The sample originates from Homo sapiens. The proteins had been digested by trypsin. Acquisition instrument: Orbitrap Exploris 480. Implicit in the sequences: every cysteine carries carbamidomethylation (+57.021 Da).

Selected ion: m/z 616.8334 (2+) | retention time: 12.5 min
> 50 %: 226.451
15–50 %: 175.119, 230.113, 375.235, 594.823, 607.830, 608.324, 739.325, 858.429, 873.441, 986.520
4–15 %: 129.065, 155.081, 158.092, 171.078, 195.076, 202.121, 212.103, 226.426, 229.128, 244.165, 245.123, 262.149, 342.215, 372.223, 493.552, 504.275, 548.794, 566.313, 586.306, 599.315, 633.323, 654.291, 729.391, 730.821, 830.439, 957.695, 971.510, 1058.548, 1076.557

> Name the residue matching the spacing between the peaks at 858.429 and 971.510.
Taking the difference yields 113.081, in agreement with leucine or isoleucine (L/I), residue mass 113.084.

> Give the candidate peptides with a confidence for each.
{"TQLTREELSR": "secure"}

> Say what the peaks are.
175.12  y1
262.15  y2
375.24  y3
504.28  y4
633.32  y5
566.31  y9++
230.11  b2
729.39  b6
858.43  b7
971.51  b8
1058.55  b9
158.09  y1-NH3
245.12  y2-NH3
873.44  y7-NH3
986.52  y8-NH3
212.10  b2-H2O
202.12  a2
830.44  a7
607.83  p-H2O++
608.32  p-NH3++

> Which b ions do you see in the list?
b2, b6, b7, b8 and b9.

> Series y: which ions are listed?
y1, y2, y3, y4, y5 and y9.

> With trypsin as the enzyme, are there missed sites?
Missed cleavages: 1; C-terminal to R5.